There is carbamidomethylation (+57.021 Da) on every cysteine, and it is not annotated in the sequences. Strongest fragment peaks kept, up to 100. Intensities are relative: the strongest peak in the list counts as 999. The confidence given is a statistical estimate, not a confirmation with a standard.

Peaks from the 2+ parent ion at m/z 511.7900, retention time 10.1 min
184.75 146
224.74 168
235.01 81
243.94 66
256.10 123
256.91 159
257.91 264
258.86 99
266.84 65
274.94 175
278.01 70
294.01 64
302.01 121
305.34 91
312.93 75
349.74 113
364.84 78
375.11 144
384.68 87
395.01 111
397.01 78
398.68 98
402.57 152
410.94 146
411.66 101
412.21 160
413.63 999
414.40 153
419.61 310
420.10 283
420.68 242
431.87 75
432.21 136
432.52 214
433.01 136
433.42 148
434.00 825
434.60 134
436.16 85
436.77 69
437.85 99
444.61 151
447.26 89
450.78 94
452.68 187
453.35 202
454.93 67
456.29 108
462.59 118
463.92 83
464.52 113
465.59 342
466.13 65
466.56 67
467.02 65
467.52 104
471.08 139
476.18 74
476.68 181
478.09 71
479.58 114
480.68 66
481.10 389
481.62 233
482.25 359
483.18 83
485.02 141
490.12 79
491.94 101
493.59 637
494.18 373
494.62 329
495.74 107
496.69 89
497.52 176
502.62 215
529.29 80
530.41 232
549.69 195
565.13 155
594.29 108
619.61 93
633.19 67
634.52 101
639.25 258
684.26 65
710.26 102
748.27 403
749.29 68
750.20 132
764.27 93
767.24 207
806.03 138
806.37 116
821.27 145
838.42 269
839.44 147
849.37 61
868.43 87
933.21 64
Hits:
1. AIAQQVHQK: fairly high, 95%
Chemical formula: C44H75N15O13; Bonds covered: 6 of 8; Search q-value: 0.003; Measured neutral mass: 1021.565 Da; Residues the ladder does not order: Q5-V6, Q8-K9
Fragment annotation: 256.10 is b3, 274.94 is y2, 412.21 is y3, 419.61 is y7++, 476.18 is y8++, 494.18 is b5-H2O or y4-NH3, 502.62 is prec-H2O++, 639.25 is y5, 748.27 is b7, 767.24 is y6, 838.42 is y7, 839.44 is y7 13C

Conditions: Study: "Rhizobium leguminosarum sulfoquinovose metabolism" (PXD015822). Organism(s): Rhizobium cf. leguminosarum. The sample: material: whole cell lysate; treatment: sulfoquinovose. Proteins were digested with trypsin. Precursors were fragmented using CID; instrument: LTQ Orbitrap Elite. MS2 resolution: low (0.5 m/z tolerance).